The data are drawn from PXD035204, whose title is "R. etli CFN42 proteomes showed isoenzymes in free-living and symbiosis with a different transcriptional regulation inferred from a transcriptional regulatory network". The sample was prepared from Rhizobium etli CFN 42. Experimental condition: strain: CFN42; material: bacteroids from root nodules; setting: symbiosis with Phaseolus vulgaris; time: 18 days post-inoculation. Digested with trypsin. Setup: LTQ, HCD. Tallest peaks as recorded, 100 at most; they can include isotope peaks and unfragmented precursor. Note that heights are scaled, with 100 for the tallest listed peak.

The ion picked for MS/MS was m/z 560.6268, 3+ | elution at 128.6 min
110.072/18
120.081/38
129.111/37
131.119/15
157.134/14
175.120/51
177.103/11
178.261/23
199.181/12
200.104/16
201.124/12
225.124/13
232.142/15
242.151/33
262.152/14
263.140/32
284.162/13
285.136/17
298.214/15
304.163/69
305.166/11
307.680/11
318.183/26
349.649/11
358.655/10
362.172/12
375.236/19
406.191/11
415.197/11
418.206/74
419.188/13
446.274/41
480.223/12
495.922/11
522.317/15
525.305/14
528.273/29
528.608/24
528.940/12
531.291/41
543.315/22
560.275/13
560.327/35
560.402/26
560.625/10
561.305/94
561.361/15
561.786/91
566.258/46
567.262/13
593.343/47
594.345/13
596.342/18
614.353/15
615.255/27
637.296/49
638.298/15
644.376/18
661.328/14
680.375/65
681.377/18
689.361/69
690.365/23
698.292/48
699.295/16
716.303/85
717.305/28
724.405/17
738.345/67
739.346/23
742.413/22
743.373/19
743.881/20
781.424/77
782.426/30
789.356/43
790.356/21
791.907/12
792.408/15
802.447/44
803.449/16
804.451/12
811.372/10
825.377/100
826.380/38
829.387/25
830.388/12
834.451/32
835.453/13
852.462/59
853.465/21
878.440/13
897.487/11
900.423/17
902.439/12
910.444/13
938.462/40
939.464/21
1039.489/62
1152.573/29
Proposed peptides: {"LQTTVAQLSTAFDER": "firm"}
Modified residues: none | Formula: C72H118N20O26 | Monoisotopic mass: 1678.8526 Da | Error: +3.5 ppm | Backbone bonds with an ion: 11 of 14 | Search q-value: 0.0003 | From protein: Hypothetical conserved protein (RHE_CH02340, Q2K7R6) | Position in protein: 469-483 | Neutral mass: 1678.859 Da
Ion assignments: 120.081 -> imm(F); 175.120 -> y(1)+; 225.124 -> b(2)-NH3+; 242.151 -> b(2)+; 304.163 -> y(2)+; 305.166 -> y(2)+ iso1; 419.188 -> y(3)+; 525.305 -> b(5)-H2O+; 543.315 -> b(5)+; 560.625 -> prec+++; 566.258 -> y(4)+; 567.262 -> y(4)+ iso1; 596.342 -> b(6)-H2O+; 614.353 -> b(6)+; 637.296 -> y(5)+; 638.298 -> y(5)+ iso1; 724.405 -> b(7)-H2O+; 738.345 -> y(6)+; 739.346 -> y(6)+ iso1; 742.413 -> b(7)+; 825.377 -> y(7)+; 826.380 -> y(7)+ iso1; 938.462 -> y(8)+; 939.464 -> y(8)+ iso1
Looks chimeric with: HFAGSDTLATSFALSR, 3+, precursor 560.95. Ions: 262.152 -> y(2)+; 285.136 -> b(2)+; 375.236 -> y(3)+; 446.274 -> y(4)+; 593.343 -> y(5)+; 615.255 -> b(6)+; 680.375 -> y(6)+; 716.303 -> b(7)+; 781.424 -> y(7)+; 829.387 -> b(8)+; 852.462 -> y(8)+; 900.423 -> b(9)+